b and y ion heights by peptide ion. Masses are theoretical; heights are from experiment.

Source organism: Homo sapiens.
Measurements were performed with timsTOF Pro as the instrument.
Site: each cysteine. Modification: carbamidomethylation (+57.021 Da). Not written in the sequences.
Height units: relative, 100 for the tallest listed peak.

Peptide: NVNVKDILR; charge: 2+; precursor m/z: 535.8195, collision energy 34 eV
-----
#1 288.203, 55 "y2"
#2 328.162, 62 "b3"
#3 401.287, 60 "y3"
#4 516.314, 65 "y4"
#5 644.409, 91 "y5"
#6 670.352, 81 "b6"
#7 743.477, 65 "y6"
#8 857.520, 100 "y7"
-----

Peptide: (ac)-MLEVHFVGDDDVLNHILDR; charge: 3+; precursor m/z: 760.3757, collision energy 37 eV
-----
#1 287.142, 36 "b2"
#2 290.146, 60 "y2"
#3 327.190, 95 "y5^2"
#4 384.212, 50 "y6^2"
#5 403.230, 33 "y3"
#6 416.185, 39 "b3"
#7 440.754, 72 "y7^2"
#8 490.288, 51 "y8^2"
#9 515.253, 46 "b4"
#10 516.314, 76 "y4"
#11 547.801, 17 "y9^2"
#12 605.315, 45 "y10^2"
#13 650.779, 73 "b11^2"
#14 652.312, 28 "b5"
#15 653.373, 100 "y5"
#16 691.339, 75 "y12^2"
#17 740.873, 44 "y13^2"
#18 767.416, 54 "y6"
#19 799.381, 19 "b6"
#20 814.407, 48 "y14^2"
#21 880.500, 50 "y7"
#22 882.406, 53 "b15^2"
#23 882.937, 85 "y15^2"
#24 898.449, 11 "b7"
#25 932.471, 40 "y16^2"
#26 979.568, 44 "y8"
#27 996.992, 37 "y17^2"
#28 1053.004, 33 "b18^2"
#29 1053.534, 25 "y18^2"
#30 1094.595, 23 "y9"
#31 1300.551, 37 "b11"
#32 1381.671, 5 "y12"
#33 1399.620, 44 "b12"
#34 1627.807, 29 "y14"
-----

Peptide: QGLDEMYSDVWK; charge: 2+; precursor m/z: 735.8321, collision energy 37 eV
-----
#1 299.171, 40 "b3"
#2 333.192, 100 "y2"
#3 432.261, 67 "y3"
#4 543.241, 66 "b5"
#5 547.287, 57 "y4"
#6 634.320, 81 "y5"
#7 674.281, 50 "b6"
#8 797.383, 68 "y6"
#9 924.377, 42 "b8"
#10 928.423, 95 "y7"
#11 1039.404, 19 "b9"
#12 1057.466, 92 "y8"
#13 1172.493, 8 "y9"
#14 1285.577, 100 "y10"
-----

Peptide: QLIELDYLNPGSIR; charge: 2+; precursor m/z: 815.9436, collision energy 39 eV
-----
#1 242.150, 36 "b2"
#2 288.203, 19 "y2"
#3 355.234, 75 "b3"
#4 484.277, 40 "b4"
#5 529.309, 90 "y5"
#6 643.352, 43 "y6"
#7 756.436, 69 "y7"
#8 875.451, 47 "b7"
#9 919.500, 67 "y8"
#10 988.535, 46 "b8"
#11 1034.526, 100 "y9"
#12 1147.611, 39 "y10"
#13 1389.737, 8 "y12"
-----

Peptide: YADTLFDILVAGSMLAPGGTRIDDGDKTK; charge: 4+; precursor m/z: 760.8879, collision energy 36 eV
-----
#1 332.169, 20 "y6^2"
#2 564.266, 79 "b5"
#3 631.820, 63 "y12^2"
#4 680.347, 83 "y13^2"
#5 715.865, 77 "y14^2"
#6 772.407, 45 "y15^2"
#7 778.358, 20 "y7"
#8 826.362, 23 "b7"
#9 837.928, 23 "y16^2"
#10 881.444, 70 "y17^2"
#11 909.954, 43 "y18^2"
#12 939.446, 27 "b8"
#13 945.473, 38 "y19^2"
#14 995.007, 100 "y20^2"
#15 1047.543, 60 "y9"
#16 1052.530, 29 "b9"
#17 1222.635, 68 "b11"
-----

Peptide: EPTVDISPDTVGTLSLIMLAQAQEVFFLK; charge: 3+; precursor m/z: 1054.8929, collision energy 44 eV
-----
#1 742.362, 48 "b7"
#2 782.445, 21 "y6"
#3 910.503, 51 "y7"
#4 981.540, 71 "y8"
#5 1109.599, 67 "y9"
#6 1180.636, 100 "y10"
#7 1211.579, 72 "b12"
#8 1312.627, 71 "b13"
-----

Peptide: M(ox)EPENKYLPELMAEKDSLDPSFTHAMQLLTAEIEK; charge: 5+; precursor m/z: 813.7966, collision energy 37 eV
-----
#1 389.239, 78 "y3"
#2 511.237, 61 "b8^2"
#3 617.224, 55 "b5"
#4 680.826, 63 "b11^2"
#5 690.367, 64 "y6"
#6 692.369, 81 "y12^2"
#7 742.893, 61 "y13^2"
#8 746.347, 44 "b12^2"
#9 803.451, 30 "y7"
#10 816.427, 54 "y14^2"
#11 908.382, 39 "b7"
#12 908.469, 21 "y16^2"
#13 916.535, 52 "y8"
#14 965.983, 70 "y17^2"
#15 1021.466, 37 "b8"
#16 1022.525, 100 "y18^2"
-----

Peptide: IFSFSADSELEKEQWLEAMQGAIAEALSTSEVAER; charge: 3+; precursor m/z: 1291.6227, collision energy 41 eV
-----
#1 304.162, 100 "y2"
#2 375.199, 54 "y3"
#3 474.267, 39 "y4"
#4 653.329, 37 "b6"
#5 690.342, 49 "y6"
#6 791.389, 22 "y7"
#7 878.421, 75 "y8"
#8 917.454, 47 "y18^2"
#9 1062.543, 30 "y10"
#10 1191.585, 15 "y11"
#11 1249.581, 28 "b22^2"
#12 1262.622, 27 "y12"
#13 1306.123, 51 "b23^2"
#14 1375.706, 40 "y13"
#15 1503.765, 22 "y15"
-----